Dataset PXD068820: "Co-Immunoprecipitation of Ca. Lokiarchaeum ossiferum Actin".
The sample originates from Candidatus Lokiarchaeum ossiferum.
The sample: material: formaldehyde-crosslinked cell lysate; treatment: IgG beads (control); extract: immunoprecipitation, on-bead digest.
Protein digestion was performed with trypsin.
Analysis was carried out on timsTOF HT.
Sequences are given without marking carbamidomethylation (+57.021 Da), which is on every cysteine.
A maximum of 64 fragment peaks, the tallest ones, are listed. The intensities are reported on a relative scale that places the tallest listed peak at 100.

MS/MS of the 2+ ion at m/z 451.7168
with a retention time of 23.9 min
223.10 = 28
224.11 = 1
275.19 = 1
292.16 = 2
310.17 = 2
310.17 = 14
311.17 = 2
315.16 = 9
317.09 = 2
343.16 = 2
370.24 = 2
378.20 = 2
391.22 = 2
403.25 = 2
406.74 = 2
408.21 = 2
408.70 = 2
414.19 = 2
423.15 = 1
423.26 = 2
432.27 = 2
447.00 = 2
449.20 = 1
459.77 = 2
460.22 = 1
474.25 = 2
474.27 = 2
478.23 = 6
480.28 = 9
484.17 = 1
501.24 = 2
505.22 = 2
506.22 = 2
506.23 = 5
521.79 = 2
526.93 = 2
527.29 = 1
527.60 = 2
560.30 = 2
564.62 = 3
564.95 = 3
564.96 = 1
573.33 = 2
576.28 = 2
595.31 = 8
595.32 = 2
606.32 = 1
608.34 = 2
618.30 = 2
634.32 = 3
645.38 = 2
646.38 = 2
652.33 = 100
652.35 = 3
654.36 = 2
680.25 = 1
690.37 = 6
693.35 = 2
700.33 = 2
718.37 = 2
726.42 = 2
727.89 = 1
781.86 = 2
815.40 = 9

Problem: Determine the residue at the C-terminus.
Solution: Lysine, symbol K.

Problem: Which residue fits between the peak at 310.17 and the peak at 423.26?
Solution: The gap amounts to 113.09; the matching residue is leucine or isoleucine (L/I) at residue mass 113.08.

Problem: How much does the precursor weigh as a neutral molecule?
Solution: Using (m/z − 1.00728) × 2, the mass is 901.419 Da.

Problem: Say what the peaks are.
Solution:
* 310.17 = y2
* 423.26 = y3
* 480.28 = y4
* 595.31 = y5
* 652.33 = y6
* 815.40 = y7
* 423.15 = b4
* 292.16 = y2-H2O
* 223.10 = a2
* 343.16 = int GN[+0.9840]GI
* 449.20 = int N[+0.9840]GIY

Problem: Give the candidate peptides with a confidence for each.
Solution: SYGN[+0.9840]GIYK
Chance of being right: 0.99

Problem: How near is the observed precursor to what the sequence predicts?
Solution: Theory gives m/z 451.7164; the error is then +1.0 ppm.